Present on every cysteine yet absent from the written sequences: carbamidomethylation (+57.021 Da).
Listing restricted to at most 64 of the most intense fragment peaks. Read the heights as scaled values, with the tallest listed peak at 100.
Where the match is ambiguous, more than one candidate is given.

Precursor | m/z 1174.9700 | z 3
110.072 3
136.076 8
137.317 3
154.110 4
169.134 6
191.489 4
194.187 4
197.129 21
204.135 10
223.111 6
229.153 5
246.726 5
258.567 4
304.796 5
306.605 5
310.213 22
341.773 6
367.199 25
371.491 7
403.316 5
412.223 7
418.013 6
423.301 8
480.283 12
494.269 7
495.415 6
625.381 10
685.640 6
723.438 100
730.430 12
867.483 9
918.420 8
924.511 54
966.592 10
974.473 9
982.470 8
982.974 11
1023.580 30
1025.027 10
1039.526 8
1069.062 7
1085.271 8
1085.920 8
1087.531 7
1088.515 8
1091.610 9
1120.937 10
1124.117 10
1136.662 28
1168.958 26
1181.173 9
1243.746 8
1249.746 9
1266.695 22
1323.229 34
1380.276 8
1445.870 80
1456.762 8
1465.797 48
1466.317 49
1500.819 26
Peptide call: YSTGLAGNLLGDLHYTTEGIPVLIVGHHILYGK via the M+1 peak
Confidence in the match: 0.80
Other contenders: YSTGLAGN[Deamidated]LLGDLHYTTEGIPVLIVGHHILYGK [0.05]
The 1 Da shift has two readings: isotope or deamidation.
Protein's organism: Homo sapiens; Neutral mass: 3521.888 Da (M+1 peak)
Fragment annotation, assuming the first:
y2: 204.135
y3: 367.199
y4: 480.283
y6: 730.430
y7: 867.483
y8: 924.511
y9: 1023.580
y10: 1136.662
y11: 1249.746
y11^2+: 625.381
y13: 1445.870
y13^2+: 723.438
y20^2+: 1124.117
y23^2+: 1266.695
y24^2+: 1323.229
y28^2+: 1500.819
b19^2+: 982.470
b21^2+: 1087.531
b28-NH3^2+: 1456.762
a2: 223.111
p-NH3^3+: 1168.958
int PV-CO: 169.134
int PV: 197.129
int IPV: 310.213
int IPVL: 423.301
imm. H: 110.072
imm. Y: 136.076
b19^2+ M+1: 982.974

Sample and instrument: Sample from Homo sapiens. Enzymatic digestion was performed using trypsin. Fragment ions were generated by HCD.